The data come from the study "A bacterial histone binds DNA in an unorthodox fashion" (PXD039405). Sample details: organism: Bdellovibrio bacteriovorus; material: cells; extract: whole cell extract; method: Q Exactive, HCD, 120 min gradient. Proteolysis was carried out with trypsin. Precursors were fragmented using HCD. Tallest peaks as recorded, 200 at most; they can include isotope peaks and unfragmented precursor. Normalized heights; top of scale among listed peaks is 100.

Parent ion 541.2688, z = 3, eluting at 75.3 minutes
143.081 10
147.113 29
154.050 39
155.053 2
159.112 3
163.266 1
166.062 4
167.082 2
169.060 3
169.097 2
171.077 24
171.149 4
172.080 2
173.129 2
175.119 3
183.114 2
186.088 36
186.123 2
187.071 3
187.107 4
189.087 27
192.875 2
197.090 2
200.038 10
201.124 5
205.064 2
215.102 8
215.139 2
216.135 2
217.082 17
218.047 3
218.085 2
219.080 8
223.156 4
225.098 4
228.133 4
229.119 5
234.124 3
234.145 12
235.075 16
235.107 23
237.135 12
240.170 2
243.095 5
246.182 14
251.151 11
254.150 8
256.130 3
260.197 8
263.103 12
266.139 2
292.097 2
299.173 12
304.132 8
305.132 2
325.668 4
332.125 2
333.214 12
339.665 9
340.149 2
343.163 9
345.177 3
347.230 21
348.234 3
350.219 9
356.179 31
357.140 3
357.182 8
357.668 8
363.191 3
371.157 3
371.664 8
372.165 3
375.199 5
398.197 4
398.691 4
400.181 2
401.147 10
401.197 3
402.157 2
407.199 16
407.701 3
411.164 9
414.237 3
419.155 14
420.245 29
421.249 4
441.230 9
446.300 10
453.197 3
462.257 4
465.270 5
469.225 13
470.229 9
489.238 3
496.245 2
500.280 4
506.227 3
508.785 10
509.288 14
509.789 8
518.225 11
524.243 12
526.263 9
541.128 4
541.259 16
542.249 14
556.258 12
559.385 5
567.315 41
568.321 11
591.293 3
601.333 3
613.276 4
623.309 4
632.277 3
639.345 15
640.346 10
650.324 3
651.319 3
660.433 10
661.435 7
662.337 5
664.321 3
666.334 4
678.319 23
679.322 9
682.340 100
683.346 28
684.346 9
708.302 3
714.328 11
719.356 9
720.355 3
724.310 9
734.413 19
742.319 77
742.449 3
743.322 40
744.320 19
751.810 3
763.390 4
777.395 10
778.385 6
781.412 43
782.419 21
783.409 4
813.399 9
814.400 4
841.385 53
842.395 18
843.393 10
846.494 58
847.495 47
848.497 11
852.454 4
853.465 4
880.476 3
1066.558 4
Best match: AM[Oxidation]LHSGEVVDFSSVK (0.99)
Mods: oxidation on M2 | Calculated mass: 1620.7818 Da | Error: +1.7 ppm | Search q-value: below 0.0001 | From protein: thymidine phosphorylase (B9G79_00445, A0A1Z3N3V4) | Position in protein: 63-77 | Organism: Bdellovibrio bacteriovorus
Matched peaks:
  147.11 y1
  219.08 b2
  246.18 y2
  333.21 y3
  371.66 b7^2
  372.17 b7^2+i
  411.16 internal-HSGE
  420.25 y4
  421.25 y4+i
  441.23 a4
  469.23 b4
  556.26 b5
  567.32 y5
  568.32 y5+i
  613.28 b6
  678.32 b7-64
  679.32 b7-64+i
  682.34 y6
  683.35 y6+i
  684.35 y6+2i
  714.33 a7
  724.31 b7-18
  742.32 b7
  743.32 b7+i
  744.32 b7+2i
  763.39 y7-18
  777.40 b8-64
  781.41 y7
  782.42 y7+i
  813.40 a8
  814.40 a8+i
  841.39 b8
  842.40 b8+i
  843.39 b8+2i
  880.48 y8